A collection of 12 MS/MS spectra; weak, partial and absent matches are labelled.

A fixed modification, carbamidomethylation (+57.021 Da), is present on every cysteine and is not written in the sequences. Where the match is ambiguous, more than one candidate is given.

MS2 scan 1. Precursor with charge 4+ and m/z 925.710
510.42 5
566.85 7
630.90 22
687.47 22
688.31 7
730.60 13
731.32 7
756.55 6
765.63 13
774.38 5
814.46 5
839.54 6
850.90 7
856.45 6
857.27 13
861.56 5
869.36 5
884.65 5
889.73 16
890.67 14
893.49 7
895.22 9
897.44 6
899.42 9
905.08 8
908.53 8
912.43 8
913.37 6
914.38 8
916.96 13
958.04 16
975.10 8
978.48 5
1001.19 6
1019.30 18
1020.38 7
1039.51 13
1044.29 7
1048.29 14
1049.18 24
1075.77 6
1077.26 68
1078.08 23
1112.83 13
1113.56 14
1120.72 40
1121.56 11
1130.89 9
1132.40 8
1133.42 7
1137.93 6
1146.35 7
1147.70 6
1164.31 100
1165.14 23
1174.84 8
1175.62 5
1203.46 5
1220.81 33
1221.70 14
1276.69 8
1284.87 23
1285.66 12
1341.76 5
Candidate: CHGEVADSYIQISSGFVQLATVENTELDKIFTK, 0.90
Calculated monoisotopic mass: 3698.8138 Da
Marked peaks: 510.42 b9++, 566.85 b10++, 630.90 b11++, 687.47 b12++, 774.38 b14++, 856.45 b8+, 861.56 y15++, 975.10 y17++, 1019.30 b9+, 1020.38 b9+ M+1, 1077.26 y19++, 1120.72 y20++, 1132.40 b10+, 1133.42 b10+ M+1, 1164.31 y21++, 1220.81 y22++, 1284.87 y23++

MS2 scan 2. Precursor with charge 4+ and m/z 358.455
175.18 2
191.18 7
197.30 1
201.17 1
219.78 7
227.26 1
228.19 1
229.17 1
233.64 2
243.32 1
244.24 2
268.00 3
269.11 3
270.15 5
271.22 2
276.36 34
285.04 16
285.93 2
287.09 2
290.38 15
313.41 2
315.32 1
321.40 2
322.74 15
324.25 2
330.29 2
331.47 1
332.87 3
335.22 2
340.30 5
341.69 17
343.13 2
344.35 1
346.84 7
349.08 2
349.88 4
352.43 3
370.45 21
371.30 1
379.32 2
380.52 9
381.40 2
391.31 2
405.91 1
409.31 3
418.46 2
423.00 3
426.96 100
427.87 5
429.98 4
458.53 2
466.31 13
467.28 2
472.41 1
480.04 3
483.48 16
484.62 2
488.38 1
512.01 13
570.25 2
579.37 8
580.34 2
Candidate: AHSLGLINMHIPK, 0.95
Calculated monoisotopic mass: 1429.7864 Da
Marked peaks: 285.04 y7+++, 290.38 b6++, 322.74 y8+++, 341.69 y9+++, 346.84 b7++, 370.45 y6++, 409.31 b4+, 426.96 y7++, 466.31 b5+, 467.28 b5+ M+1, 483.48 y8++, 512.01 y9++, 579.37 b6+, 580.34 b6+ M+1

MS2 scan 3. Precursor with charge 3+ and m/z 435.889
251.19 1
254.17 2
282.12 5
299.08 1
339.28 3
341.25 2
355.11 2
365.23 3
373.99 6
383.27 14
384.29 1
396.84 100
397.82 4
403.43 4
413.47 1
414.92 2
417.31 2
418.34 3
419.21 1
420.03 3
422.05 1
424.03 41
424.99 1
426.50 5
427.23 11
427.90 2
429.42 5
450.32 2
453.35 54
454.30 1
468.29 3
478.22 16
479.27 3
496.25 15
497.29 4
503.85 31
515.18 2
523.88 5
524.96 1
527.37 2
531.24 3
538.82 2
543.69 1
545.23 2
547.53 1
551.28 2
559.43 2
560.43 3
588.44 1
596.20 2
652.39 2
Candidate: EGLTIDDSEKAK, 0.99
Calculated monoisotopic mass: 1304.6460 Da
Marked peaks: 339.28 y6++, 383.27 b4-H2O+, 384.29 b4-H2O+ M+1, 396.84 y7++, 453.35 y8++, 496.25 b5-H2O+, 497.29 b5-H2O+ M+1, 503.85 y9++, 560.43 y10++

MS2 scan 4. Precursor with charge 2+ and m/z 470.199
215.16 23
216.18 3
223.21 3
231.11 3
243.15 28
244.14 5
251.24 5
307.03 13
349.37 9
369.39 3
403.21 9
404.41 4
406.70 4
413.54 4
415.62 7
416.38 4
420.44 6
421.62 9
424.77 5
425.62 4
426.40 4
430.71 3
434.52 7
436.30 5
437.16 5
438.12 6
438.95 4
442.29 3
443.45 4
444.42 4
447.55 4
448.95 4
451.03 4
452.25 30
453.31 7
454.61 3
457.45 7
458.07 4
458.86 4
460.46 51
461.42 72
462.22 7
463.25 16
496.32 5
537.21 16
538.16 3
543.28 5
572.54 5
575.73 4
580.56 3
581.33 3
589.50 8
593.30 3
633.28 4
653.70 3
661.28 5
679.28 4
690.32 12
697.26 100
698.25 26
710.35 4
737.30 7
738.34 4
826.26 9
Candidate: LECTECK, 0.99
Calculated monoisotopic mass: 938.3838 Da
Marked peaks: 215.16 a2+, 243.15 b2+, 307.03 y2+, 349.37 y5++, 403.21 b3+, 436.30 y3+, 461.42 prec-H2O++, 537.21 y4+, 538.16 y4+ M+1, 633.28 b5+, 679.28 y5-H2O+, 697.26 y5+, 698.25 y5+ M+1, 826.26 y6+

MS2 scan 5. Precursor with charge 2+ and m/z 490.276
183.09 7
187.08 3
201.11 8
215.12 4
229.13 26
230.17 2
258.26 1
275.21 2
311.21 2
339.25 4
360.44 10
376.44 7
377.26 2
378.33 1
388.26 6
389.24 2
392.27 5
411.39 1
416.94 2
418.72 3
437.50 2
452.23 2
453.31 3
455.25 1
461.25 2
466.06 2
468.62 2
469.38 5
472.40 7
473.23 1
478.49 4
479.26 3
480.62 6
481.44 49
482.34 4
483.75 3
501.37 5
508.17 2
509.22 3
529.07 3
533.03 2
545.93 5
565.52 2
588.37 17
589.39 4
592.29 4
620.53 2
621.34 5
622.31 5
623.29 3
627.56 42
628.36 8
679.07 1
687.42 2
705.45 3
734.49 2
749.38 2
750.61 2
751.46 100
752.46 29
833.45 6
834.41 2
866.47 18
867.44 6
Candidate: IDYSLLQK, 0.99
Calculated monoisotopic mass: 978.5386 Da
Marked peaks: 201.11 a2+, 229.13 b2+, 275.21 y2+, 388.26 y3+, 389.24 y3+ M+1, 392.27 b3+, 461.25 b4-H2O+, 479.26 b4+, 481.44 prec-H2O++, 501.37 y4+, 588.37 y5+, 589.39 y5+ M+1, 592.29 b5+, 705.45 b6+, 751.46 y6+, 752.46 y6+ M+1, 833.45 b7+, 834.41 b7+ M+1, 866.47 y7+, 867.44 y7+ M+1

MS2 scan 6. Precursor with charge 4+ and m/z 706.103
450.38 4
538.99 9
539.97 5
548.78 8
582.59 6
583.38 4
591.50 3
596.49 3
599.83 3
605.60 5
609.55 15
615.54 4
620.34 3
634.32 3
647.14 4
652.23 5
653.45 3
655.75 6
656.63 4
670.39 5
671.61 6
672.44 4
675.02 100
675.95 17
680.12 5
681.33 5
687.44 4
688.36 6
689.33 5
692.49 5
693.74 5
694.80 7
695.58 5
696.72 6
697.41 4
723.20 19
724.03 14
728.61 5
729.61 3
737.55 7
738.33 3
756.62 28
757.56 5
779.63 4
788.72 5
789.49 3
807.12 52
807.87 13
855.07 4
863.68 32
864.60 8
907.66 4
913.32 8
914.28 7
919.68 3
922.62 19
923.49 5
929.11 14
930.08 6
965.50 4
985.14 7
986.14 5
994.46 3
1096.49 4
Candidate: YKDTLACLMITYPSTNGVFDKEVR, 0.90
Calculated monoisotopic mass: 2820.3826 Da
Marked peaks: 675.02 y12++, 692.49 b6+, 756.62 y13++, 807.12 y14++, 863.68 y15++, 929.11 y16++, 1096.49 b9+

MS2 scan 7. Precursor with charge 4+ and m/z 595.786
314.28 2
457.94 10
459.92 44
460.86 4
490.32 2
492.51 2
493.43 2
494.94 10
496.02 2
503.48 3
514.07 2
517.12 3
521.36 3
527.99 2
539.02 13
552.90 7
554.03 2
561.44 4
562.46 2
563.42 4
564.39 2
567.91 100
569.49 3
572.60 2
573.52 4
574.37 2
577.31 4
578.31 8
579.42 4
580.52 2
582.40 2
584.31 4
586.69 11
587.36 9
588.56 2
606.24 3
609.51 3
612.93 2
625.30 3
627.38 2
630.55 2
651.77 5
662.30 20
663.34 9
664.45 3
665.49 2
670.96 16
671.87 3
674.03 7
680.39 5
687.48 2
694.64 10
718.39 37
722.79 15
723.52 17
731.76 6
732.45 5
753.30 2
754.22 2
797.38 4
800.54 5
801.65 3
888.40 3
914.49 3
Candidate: EVAAGHDPEKELADSGFHDLSR, 0.99
Calculated monoisotopic mass: 2379.1091 Da
Marked peaks: 459.92 y8++, 490.32 y4+, 567.91 y15+++, 582.40 b11++, 662.30 b7-H2O+, 663.34 b7-H2O+ M+1, 670.96 y18+++, 680.39 b7+, 694.64 y19+++, 718.39 y20+++, 722.79 b14-H2O++, 888.40 b9-H2O+

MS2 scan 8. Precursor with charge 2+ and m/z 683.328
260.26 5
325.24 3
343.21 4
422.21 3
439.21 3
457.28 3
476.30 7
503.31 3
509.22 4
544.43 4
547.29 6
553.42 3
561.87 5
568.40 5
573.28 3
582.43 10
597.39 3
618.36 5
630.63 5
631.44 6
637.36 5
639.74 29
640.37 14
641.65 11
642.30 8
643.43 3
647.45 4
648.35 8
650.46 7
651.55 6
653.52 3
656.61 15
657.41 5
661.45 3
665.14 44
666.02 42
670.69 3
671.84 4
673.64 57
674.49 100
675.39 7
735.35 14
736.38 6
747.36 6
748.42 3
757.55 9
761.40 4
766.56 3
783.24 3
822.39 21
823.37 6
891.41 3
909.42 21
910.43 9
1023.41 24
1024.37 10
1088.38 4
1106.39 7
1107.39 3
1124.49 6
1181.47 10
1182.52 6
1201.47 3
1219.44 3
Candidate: SPGTNSSSTASELK, 0.99
Calculated monoisotopic mass: 1364.6420 Da
Marked peaks: 260.26 y2+, 325.24 b4-H2O+, 343.21 b4+, 439.21 b5-H2O+, 457.28 b5+, 476.30 y4+, 547.29 y5+, 582.43 y12-H2O++, 639.74 y13++, 648.35 y6+, 674.49 prec-H2O++, 735.35 y7+, 736.38 y7+ M+1, 822.39 y8+, 823.37 y8+ M+1, 891.41 y9-H2O+, 909.42 y9+, 910.43 y9+ M+1, 1023.41 y10+, 1024.37 y10+ M+1, 1088.38 b12-H2O+, 1106.39 b12+, 1124.49 y11+, 1181.47 y12+, 1182.52 y12+ M+1, 1201.47 b13-H2O+, 1219.44 b13+

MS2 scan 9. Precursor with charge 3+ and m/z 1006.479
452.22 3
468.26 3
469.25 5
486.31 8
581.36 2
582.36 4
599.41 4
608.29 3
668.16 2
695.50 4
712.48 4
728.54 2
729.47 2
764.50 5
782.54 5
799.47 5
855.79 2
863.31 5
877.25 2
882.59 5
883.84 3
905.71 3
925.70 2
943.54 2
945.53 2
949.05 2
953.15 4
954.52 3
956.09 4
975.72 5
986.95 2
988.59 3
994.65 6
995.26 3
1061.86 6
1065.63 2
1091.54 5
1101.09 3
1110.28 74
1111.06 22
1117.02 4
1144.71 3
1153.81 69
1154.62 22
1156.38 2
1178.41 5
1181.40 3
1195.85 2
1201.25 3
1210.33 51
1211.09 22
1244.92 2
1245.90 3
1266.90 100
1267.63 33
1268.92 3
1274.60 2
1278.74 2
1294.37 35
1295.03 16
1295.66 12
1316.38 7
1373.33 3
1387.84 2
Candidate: SANNVILSPGDADGFIRPCYFDSAFQR, 0.90
Calculated monoisotopic mass: 3016.4138 Da
Marked peaks: 468.26 b5-H2O+, 469.25 b5-NH3+, 486.31 b5+, 581.36 b6-H2O+, 599.41 b6+, 608.29 y5+, 712.48 b7+, 799.47 b8+, 882.59 y14++, 1110.28 y19++, 1153.81 y20++, 1210.33 y21++, 1266.90 y22++, 1316.38 y23++, 1373.33 y24++

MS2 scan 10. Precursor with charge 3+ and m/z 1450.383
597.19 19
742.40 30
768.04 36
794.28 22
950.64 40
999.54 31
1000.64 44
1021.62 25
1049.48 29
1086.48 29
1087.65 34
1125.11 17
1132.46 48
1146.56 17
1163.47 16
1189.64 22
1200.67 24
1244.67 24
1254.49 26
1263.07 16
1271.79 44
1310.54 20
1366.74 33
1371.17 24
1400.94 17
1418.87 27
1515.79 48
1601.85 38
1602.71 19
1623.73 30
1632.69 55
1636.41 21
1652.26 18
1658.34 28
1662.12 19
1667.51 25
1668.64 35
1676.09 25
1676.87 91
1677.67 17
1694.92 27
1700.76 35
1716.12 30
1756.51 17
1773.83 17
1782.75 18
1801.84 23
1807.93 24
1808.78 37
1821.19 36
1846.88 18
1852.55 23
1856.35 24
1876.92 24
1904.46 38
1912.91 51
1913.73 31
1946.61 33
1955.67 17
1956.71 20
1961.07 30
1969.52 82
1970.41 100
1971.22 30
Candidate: SAIRDPNPVVCLENEIM[Oxidation]YGSPFEISDEALSPDFLIPIGK, 0.60
Marked peaks: 950.64 b9+, 999.54 y9+, 1021.62 a10+, 1049.48 b10+, 1086.48 y10+, 1244.67 b22-H2O++, 1271.79 y23++, 1601.85 y15+, 1602.71 y15+ M+1, 1623.73 b29-NH3++ or b29-H2O++, 1632.69 b29++, 1676.09 b30++, 1676.87 b15-H2O+, 1694.92 b15+, 1700.76 y30++, 1807.93 b16+

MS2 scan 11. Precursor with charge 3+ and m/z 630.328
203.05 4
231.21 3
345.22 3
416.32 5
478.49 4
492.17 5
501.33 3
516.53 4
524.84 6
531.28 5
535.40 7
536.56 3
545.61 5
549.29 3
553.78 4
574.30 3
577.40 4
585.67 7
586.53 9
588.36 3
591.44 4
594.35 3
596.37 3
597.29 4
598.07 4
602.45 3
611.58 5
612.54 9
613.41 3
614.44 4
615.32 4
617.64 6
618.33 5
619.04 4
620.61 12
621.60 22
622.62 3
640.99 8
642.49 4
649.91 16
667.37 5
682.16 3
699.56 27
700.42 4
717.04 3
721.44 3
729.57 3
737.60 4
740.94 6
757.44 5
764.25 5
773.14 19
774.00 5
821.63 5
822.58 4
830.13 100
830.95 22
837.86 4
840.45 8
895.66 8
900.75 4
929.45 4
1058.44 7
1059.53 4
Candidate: VMNFVQTNPDKAQVAAR, 0.99
Calculated monoisotopic mass: 1887.9625 Da
Marked peaks: 231.21 b2+, 345.22 b3+, 416.32 y4+, 478.49 y9++, 492.17 b4+, 535.40 y10++, 615.32 y6+, 640.99 y12-H2O++, 649.91 y12++, 699.56 y13++, 773.14 y14++, 830.13 y15++, 895.66 y16++

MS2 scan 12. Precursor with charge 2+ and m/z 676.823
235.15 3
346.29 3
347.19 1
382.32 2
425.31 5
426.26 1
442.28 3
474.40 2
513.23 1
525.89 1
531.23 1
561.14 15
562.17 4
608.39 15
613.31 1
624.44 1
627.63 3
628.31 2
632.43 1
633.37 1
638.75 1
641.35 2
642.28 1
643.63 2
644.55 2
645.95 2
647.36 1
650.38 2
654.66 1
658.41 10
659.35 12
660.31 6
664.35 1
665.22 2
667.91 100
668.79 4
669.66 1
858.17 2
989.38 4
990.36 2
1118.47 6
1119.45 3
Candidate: HPEAEMAQNAVR, 0.90
Calculated monoisotopic mass: 1351.6303 Da
Marked peaks: 235.15 b2+, 346.29 b3-H2O+, 442.28 y4-NH3+, 608.39 y11++, 641.35 y6-NH3+, 642.28 y6-NH3+ M+1, 658.41 y6+, 667.91 prec-H2O++, 989.38 y9+, 1118.47 y10+, 1119.45 y10+ M+1

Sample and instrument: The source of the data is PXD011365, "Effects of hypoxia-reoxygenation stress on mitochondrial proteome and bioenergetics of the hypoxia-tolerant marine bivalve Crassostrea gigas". The sample was obtained from Magallana gigas. The proteins had been digested by trypsin. Fragment masses are of low resolution, good to about 0.5 m/z.